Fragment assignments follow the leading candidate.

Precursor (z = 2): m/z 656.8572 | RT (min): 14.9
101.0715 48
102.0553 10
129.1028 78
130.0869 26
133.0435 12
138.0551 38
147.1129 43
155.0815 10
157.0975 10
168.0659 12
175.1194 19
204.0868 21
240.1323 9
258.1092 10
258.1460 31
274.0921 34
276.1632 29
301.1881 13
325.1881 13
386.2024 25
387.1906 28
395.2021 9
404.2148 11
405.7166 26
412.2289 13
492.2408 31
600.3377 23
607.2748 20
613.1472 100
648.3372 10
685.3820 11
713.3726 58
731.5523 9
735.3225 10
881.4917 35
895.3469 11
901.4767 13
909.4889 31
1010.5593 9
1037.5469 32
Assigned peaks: y1 +K at 147.1129, y3 +QE at 404.2148, y5 +PV at 600.3377, y8 +PGF at 901.4767, b4 at 412.2289, b7 +PGF at 713.3726, b8^2 +P at 405.7166, b9 +V at 909.4889, b10 +Q at 1037.5469, y1-18 at 129.1028, y1-17 at 130.0869, y2-18 at 258.1460, y3-18 at 386.2024, y3-17 at 387.1906, b4-17 at 395.2021, a2 at 157.0975, a7 at 685.3820, precursor-17^2 at 648.3372, int(PVQ) at 325.1881, immonium Q at 101.0715, immonium E at 102.0553
Call: SPARPGFPVQEK
Confidence: 99%
Close rivals: none
Calculated monoisotopic mass: 1311.6935 Da
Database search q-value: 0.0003
Measured neutral mass: 1311.700 Da
Residues the ladder does not order: S1-R4, P5-F7

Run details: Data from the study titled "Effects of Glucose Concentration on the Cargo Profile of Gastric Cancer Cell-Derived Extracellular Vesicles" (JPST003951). The sample originates from Mus musculus. Enzymatic digestion was performed using trypsin. Mass spectrometer used: Q Exactive.